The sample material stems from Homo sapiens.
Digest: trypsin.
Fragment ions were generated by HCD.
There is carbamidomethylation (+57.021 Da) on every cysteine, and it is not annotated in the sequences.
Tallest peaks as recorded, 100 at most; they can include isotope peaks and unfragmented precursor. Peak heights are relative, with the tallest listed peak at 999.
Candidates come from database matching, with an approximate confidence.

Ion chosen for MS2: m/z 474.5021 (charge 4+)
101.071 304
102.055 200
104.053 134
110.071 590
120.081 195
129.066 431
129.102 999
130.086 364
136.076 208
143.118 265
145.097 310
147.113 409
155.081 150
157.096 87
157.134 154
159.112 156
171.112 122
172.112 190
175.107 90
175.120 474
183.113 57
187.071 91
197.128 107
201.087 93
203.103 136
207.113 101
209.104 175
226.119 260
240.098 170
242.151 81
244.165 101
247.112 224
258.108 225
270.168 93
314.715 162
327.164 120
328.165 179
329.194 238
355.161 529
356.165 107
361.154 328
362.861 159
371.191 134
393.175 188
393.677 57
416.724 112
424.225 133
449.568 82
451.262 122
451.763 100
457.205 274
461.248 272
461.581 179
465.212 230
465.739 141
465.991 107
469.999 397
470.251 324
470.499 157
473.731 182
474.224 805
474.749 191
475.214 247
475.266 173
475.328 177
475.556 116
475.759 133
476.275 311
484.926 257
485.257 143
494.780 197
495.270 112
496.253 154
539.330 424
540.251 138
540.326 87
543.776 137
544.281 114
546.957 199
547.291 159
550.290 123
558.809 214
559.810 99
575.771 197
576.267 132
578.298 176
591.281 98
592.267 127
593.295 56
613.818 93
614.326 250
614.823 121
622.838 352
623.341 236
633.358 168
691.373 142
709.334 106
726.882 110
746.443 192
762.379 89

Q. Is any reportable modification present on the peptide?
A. No modifications to list.

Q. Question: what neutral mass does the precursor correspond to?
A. It comes to 1893.979 Da, via (m/z − 1.00728) × 4.

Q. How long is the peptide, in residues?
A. The peptide has 17 residues.

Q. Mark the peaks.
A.
m/z 175.120: y1 +R
m/z 314.715: y5^2
m/z 451.262: y8^2 +GSE
m/z 494.780: y9^2 +S
m/z 558.809: y10^2 +Q
m/z 622.838: y11^2 +Q
m/z 691.373: y12^2 +H
m/z 461.248: y12^3
m/z 726.882: y13^2 +A
m/z 484.926: y13^3
m/z 546.957: y15^3 +SV
m/z 550.290: y10-17^2
m/z 614.326: y11-17^2
m/z 240.098: b2-17
m/z 496.253: b5-18
m/z 101.071: a1
m/z 469.999: p-18^4
m/z 470.251: p-17^4
m/z 102.055: imm. E
m/z 110.071: imm. H
m/z 451.763: y8^2 M+1
m/z 461.581: y12^3 M+1
m/z 470.499: p-17^4 M+1
m/z 485.257: y13^3 M+1
m/z 547.291: y15^3 M+1
m/z 614.823: y11-17^2 M+1
m/z 623.341: y11^2 M+1

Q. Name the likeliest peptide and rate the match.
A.
1. QQSVAHQQSGSELALRR - 99%

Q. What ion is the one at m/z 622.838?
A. m/z 622.838: y11^2, the last 11 residues (QQSGSELALRR), charge 2+.

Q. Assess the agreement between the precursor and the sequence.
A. The calculated m/z equals 474.5015; accordingly, the error equals +1.3 ppm.